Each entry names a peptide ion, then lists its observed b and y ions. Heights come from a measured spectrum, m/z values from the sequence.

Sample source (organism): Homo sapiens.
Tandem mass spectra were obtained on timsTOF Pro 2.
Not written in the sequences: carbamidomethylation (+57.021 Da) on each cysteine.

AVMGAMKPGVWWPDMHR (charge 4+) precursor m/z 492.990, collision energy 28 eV
m/z 328.1527 intensiteit 66 = y5^2+; m/z 430.2119 intensiteit 9 = b5;
m/z 443.2184 intensiteit 28 = y3; m/z 558.2453 intensiteit 17 = y4;
m/z 640.8033 intensiteit 8 = y10^2+; m/z 655.2980 intensiteit 100 = y5;
m/z 805.8896 intensiteit 28 = y13^2+; m/z 841.3774 intensiteit 18 = y6;
m/z 1027.4567 intensiteit 9 = y7; m/z 1280.5994 intensiteit 9 = y10

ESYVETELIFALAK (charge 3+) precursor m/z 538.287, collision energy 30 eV
m/z 331.2340 intensiteit 48 = y3; m/z 380.1452 intensiteit 50 = b3;
m/z 402.2711 intensiteit 27 = y4; m/z 549.3395 intensiteit 46 = y5;
m/z 608.2562 intensiteit 83 = b5; m/z 662.4236 intensiteit 100 = y6;
m/z 775.5076 intensiteit 21 = y7; m/z 904.5502 intensiteit 100 = y8

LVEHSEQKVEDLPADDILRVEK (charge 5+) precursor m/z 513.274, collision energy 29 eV
m/z 348.1716 intensiteit 49 = b6^2+; m/z 375.2238 intensiteit 42 = y3;
m/z 479.2613 intensiteit 58 = b4; m/z 578.3220 intensiteit 51 = y10^2+;
m/z 644.4090 intensiteit 100 = y5; m/z 757.4930 intensiteit 71 = y6;
m/z 951.4894 intensiteit 85 = b8; m/z 1058.5841 intensiteit 36 = y9

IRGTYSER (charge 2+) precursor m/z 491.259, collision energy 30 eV
m/z 428.2616 intensiteit 82 = b4; m/z 554.2569 intensiteit 91 = y4;
m/z 591.3250 intensiteit 18 = b5; m/z 655.3046 intensiteit 100 = y5;
m/z 712.3260 intensiteit 87 = y6; m/z 807.3995 intensiteit 82 = b7

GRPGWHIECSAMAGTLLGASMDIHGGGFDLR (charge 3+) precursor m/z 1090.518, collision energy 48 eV
m/z 288.2030 intensiteit 38 = y2; m/z 609.2902 intensiteit 100 = y11^2+;
m/z 664.3413 intensiteit 35 = y6; m/z 688.3248 intensiteit 12 = y13^2+;
m/z 691.3423 intensiteit 24 = b6; m/z 721.3628 intensiteit 10 = y7;
m/z 727.3268 intensiteit 45 = b13^2+; m/z 773.3776 intensiteit 39 = y15^2+;
m/z 806.3614 intensiteit 11 = b15^2+; m/z 829.9196 intensiteit 68 = y16^2+;
m/z 858.4217 intensiteit 45 = y8; m/z 862.9034 intensiteit 43 = b16^2+;
m/z 919.4454 intensiteit 24 = b17^2+; m/z 944.4727 intensiteit 11 = y19^2+;
m/z 947.9562 intensiteit 36 = b18^2+; m/z 983.4747 intensiteit 52 = b19^2+;
m/z 1086.5327 intensiteit 10 = y10; m/z 1092.5110 intensiteit 95 = b21^2+;
m/z 1093.4996 intensiteit 68 = b9; m/z 1150.0244 intensiteit 50 = b22^2+;
m/z 1206.5665 intensiteit 88 = b23^2+; m/z 1304.6052 intensiteit 11 = y12;
m/z 1432.6638 intensiteit 49 = y14; m/z 1453.6464 intensiteit 39 = b13;
m/z 1491.6758 intensiteit 54 = b29^2+; m/z 1545.7478 intensiteit 10 = y15;
m/z 1658.8319 intensiteit 30 = y16

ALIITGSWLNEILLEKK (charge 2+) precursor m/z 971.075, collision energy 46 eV
m/z 298.2125 intensiteit 100 = b3; m/z 512.3442 intensiteit 52 = b5;
m/z 986.5881 intensiteit 92 = y8; m/z 1429.8049 intensiteit 44 = y12;
m/z 1643.9366 intensiteit 70 = y14

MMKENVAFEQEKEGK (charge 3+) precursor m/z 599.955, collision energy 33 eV
m/z 333.1768 intensiteit 16 = y3; m/z 461.2718 intensiteit 57 = y4;
m/z 476.2250 intensiteit 39 = b8^2+; m/z 497.7456 intensiteit 30 = y8^2+;
m/z 520.2258 intensiteit 66 = b4; m/z 590.3144 intensiteit 43 = y5;
m/z 634.2687 intensiteit 22 = b5; m/z 639.8199 intensiteit 36 = y11^2+;
m/z 704.3412 intensiteit 100 = y12^2+; m/z 718.3730 intensiteit 12 = y6;
m/z 733.3372 intensiteit 48 = b6; m/z 768.3887 intensiteit 36 = y13^2+;
m/z 804.3743 intensiteit 26 = b7; m/z 847.4156 intensiteit 11 = y7;
m/z 951.4427 intensiteit 13 = b8; m/z 994.4840 intensiteit 53 = y8;
m/z 1065.5211 intensiteit 99 = y9

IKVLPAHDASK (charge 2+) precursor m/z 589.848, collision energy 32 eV
m/z 242.1863 intensiteit 3 = b2; m/z 305.1819 intensiteit 10 = y3;
m/z 341.2547 intensiteit 27 = b3; m/z 420.2089 intensiteit 13 = y4;
m/z 454.3388 intensiteit 18 = b4; m/z 557.2678 intensiteit 16 = y5;
m/z 622.4286 intensiteit 3 = b6; m/z 628.3049 intensiteit 14 = y6;
m/z 725.3577 intensiteit 100 = y7; m/z 838.4418 intensiteit 18 = y8;
m/z 937.5101 intensiteit 24 = y9; m/z 1065.6051 intensiteit 3 = y10

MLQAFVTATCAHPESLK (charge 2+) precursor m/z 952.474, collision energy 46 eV
m/z 373.1904 intensiteit 61 = b3; m/z 444.2275 intensiteit 58 = b4;
m/z 573.3243 intensiteit 16 = y5; m/z 690.3643 intensiteit 100 = b6;
m/z 710.3832 intensiteit 39 = y6; m/z 781.4203 intensiteit 41 = y7;
m/z 941.4509 intensiteit 34 = y8; m/z 1042.4987 intensiteit 17 = y9;
m/z 1214.5834 intensiteit 83 = y11; m/z 1313.6519 intensiteit 16 = y12;
m/z 1531.7573 intensiteit 45 = y14

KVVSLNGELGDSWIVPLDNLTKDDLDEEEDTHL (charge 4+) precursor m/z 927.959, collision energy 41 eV
m/z 269.1608 intensiteit 68 = y2; m/z 327.2391 intensiteit 28 = b3;
m/z 370.2085 intensiteit 21 = y3; m/z 414.2347 intensiteit 32 = b8^2+;
m/z 414.2711 intensiteit 37 = b4; m/z 485.2354 intensiteit 73 = y4;
m/z 527.3552 intensiteit 15 = b5; m/z 556.8010 intensiteit 14 = b11^2+;
m/z 600.3170 intensiteit 79 = b12^2+; m/z 614.2780 intensiteit 31 = y5;
m/z 641.3981 intensiteit 61 = b6; m/z 693.3566 intensiteit 34 = b13^2+;
m/z 698.4196 intensiteit 28 = b7; m/z 743.3206 intensiteit 14 = y6;
m/z 749.8986 intensiteit 92 = b14^2+; m/z 827.4622 intensiteit 37 = b8;
m/z 872.3632 intensiteit 100 = y7; m/z 893.9025 intensiteit 31 = y15^2+;
m/z 940.5462 intensiteit 45 = b9; m/z 951.4160 intensiteit 45 = y16^2+;
m/z 987.3901 intensiteit 42 = y8; m/z 1007.9580 intensiteit 35 = y17^2+;
m/z 1056.4844 intensiteit 83 = y18^2+; m/z 1100.4742 intensiteit 32 = y9;
m/z 1106.0186 intensiteit 35 = y19^2+; m/z 1112.5946 intensiteit 42 = b11;
m/z 1162.5607 intensiteit 79 = y20^2+; m/z 1199.6266 intensiteit 63 = b12;
m/z 1255.6003 intensiteit 28 = y21^2+; m/z 1305.1765 intensiteit 15 = b24^2+;
m/z 1385.1405 intensiteit 31 = y24^2+; m/z 1385.7059 intensiteit 61 = b13;
m/z 1458.6230 intensiteit 14 = y12; m/z 1498.7900 intensiteit 31 = b14;
m/z 1597.8584 intensiteit 87 = b15; m/z 1612.7959 intensiteit 31 = b29^2+

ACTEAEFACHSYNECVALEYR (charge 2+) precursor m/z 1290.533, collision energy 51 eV
m/z 462.1653 intensiteit 100 = b4; m/z 467.2249 intensiteit 18 = y3;
m/z 580.3090 intensiteit 58 = y4; m/z 651.3461 intensiteit 81 = y5;
m/z 662.2450 intensiteit 36 = b6; m/z 1177.4401 intensiteit 21 = b10

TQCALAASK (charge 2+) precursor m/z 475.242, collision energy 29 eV
m/z 305.1819 intensiteit 100 = y3; m/z 376.2191 intensiteit 70 = y4;
m/z 461.1813 intensiteit 24 = b4; m/z 489.3031 intensiteit 58 = y5;
m/z 560.3402 intensiteit 47 = y6; m/z 720.3709 intensiteit 13 = y7;
m/z 848.4294 intensiteit 16 = y8